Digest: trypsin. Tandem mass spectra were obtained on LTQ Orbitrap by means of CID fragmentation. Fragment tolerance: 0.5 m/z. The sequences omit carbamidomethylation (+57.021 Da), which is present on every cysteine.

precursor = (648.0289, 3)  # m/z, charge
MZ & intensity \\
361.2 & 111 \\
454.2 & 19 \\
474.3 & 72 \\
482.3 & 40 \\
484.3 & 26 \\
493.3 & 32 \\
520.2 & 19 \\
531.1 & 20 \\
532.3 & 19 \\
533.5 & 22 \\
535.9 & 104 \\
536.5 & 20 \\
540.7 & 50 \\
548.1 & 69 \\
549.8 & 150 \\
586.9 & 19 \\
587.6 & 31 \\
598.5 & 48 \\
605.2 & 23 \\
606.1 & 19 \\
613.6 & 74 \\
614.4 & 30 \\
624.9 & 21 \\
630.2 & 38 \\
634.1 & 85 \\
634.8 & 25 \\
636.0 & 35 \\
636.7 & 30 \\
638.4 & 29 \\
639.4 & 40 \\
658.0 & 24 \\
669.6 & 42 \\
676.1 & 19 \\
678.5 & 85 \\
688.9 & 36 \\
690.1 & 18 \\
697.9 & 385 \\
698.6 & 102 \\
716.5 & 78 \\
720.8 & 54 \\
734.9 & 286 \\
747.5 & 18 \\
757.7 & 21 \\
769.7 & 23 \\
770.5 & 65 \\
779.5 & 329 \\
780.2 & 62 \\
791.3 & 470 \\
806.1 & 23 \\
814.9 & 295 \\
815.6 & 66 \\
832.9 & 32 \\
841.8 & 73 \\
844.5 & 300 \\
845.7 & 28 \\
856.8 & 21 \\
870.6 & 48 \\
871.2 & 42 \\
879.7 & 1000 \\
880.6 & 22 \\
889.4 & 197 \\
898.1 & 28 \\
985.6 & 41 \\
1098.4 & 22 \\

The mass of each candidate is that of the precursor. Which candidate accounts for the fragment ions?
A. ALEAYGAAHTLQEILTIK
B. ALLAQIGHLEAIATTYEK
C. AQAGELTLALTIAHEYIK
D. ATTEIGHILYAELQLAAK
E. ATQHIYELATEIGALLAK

Answer A: ALEAYGAAHTLQEILTIK. Ion types: b and y; matched: 26 for A, 4 for B, 4 for C, 3 for D and 4 for E.

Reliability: high, 99%
Explained peaks:
361.2  y3
474.3  y4
493.3  b10++
549.8  b11++
598.5  y10++
634.1  y11++
678.5  b13++
697.9  y13++
716.5  y6
734.9  b14++
779.5  y14++
791.3  b15++
814.9  y15++
844.5  y7
879.7  y16++
889.4  b17-H2O++
985.6  b10
1098.4  b11